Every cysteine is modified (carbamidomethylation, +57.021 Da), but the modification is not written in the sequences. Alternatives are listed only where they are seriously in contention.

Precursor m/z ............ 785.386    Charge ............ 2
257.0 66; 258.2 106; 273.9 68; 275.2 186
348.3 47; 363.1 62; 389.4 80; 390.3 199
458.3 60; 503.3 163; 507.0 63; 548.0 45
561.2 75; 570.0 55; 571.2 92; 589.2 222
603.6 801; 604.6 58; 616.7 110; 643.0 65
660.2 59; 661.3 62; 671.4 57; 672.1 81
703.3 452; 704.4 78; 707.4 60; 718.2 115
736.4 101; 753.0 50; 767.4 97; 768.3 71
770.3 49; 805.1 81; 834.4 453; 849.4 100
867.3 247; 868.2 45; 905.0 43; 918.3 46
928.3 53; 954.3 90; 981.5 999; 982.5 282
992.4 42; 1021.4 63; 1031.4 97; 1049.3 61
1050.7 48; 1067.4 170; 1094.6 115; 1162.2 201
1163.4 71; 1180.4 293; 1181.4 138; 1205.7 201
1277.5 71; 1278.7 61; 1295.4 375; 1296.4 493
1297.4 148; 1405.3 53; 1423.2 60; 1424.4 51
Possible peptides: {"LCDSIFMSLIDQK": "very strong"}
Modifications: only the fixed ones; Chemical formula: C68H112N16O22S2; Monoisotopic mass: 1568.7579 Da; Share of listed intensity explained: 64%; Cleavages seen: 10 of 12; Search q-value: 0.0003; Precursor neutral mass: 1568.757 Da; Residues the ladder does not order: L1-C2, Q12-K13
Fragment matches: y8 at 981.5, y11 at 1296.4, y7 at 834.4, y6 at 703.3, b11 at 1295.4, b10 at 1180.4, y8 M+1 at 982.5, b7 at 867.3, b5 at 589.2, y3 at 390.3, y2 at 275.2, b9 at 1067.4, y4 at 503.3, y11 M+1 at 1297.4, y9 at 1094.6, b6-H2O at 718.2, y2-NH3 at 258.2, b6 at 736.4, b7-H2O at 849.4, b5-H2O at 571.2, b8 at 954.3, b3 at 389.4, y6 M+1 at 704.4, a5 at 561.2, b11-H2O at 1277.5, b2 at 273.9, b4-H2O at 458.3, b7 M+1 at 868.2, y9++ at 548.0

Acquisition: The material is from Oryza sativa. Conditions of this sample: material: undifferentiated cultured cells; extract: tryptic digest. Peptides were generated by digestion with trypsin. The instrument in this experiment was LTQ Orbitrap. Fragments were measured at unit resolution, so match them within 0.5 m/z.